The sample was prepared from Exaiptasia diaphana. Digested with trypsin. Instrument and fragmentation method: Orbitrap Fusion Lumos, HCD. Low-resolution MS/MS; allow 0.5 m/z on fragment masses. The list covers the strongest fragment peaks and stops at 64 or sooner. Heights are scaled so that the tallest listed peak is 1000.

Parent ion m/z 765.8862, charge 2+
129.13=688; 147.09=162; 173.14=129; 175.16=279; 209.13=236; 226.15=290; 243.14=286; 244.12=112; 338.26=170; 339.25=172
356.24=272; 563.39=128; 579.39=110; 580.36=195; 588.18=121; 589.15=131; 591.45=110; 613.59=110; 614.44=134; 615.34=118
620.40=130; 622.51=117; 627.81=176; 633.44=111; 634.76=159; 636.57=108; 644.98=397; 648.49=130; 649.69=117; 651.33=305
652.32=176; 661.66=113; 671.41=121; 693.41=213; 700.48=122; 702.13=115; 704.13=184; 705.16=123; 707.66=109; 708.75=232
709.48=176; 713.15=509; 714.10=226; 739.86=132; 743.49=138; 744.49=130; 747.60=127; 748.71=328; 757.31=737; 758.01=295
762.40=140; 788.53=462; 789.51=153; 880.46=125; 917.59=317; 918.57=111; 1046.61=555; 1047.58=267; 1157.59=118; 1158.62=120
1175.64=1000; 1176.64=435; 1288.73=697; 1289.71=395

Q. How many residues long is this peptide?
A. Residue count: 12.

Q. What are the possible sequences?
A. NKLEEEHANYKR [99%]

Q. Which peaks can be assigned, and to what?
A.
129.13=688 ?; 147.09=162 ?; 173.14=129 ?; 175.16=279 y1; 209.13=236 ?; 226.15=290 b2-17; 243.14=286 b2; 244.12=112 ?; 338.26=170 b3-18; 339.25=172 b3-17
356.24=272 b3; 563.39=128 y4-17; 579.39=110 ?; 580.36=195 y4; 588.18=121 ?; 589.15=131 ?; 591.45=110 ?; 613.59=110 ?; 614.44=134 b5; 615.34=118 ?
620.40=130 ?; 622.51=117 ?; 627.81=176 ?; 633.44=111 y5-18; 634.76=159 ?; 636.57=108 ?; 644.98=397 y10^2; 648.49=130 ?; 649.69=117 ?; 651.33=305 y5
652.32=176 ?; 661.66=113 ?; 671.41=121 ?; 693.41=213 ?; 700.48=122 ?; 702.13=115 ?; 704.13=184 ?; 705.16=123 ?; 707.66=109 ?; 708.75=232 ?
709.48=176 ?; 713.15=509 ?; 714.10=226 ?; 739.86=132 ?; 743.49=138 b6; 744.49=130 ?; 747.60=127 ?; 748.71=328 ?; 757.31=737 precursor-18^2; 758.01=295 ?
762.40=140 ?; 788.53=462 y6; 789.51=153 y6 13C; 880.46=125 b7; 917.59=317 y7; 918.57=111 y7 13C; 1046.61=555 y8; 1047.58=267 ?; 1157.59=118 y9-18; 1158.62=120 y9-17
1175.64=1000 y9; 1176.64=435 y9 13C; 1288.73=697 y10; 1289.71=395 y10 13C

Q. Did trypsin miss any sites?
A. After K2 and K11; 2 in total.

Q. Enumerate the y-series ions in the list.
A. y1, y4, y5, y6, y7, y8, y9 and y10.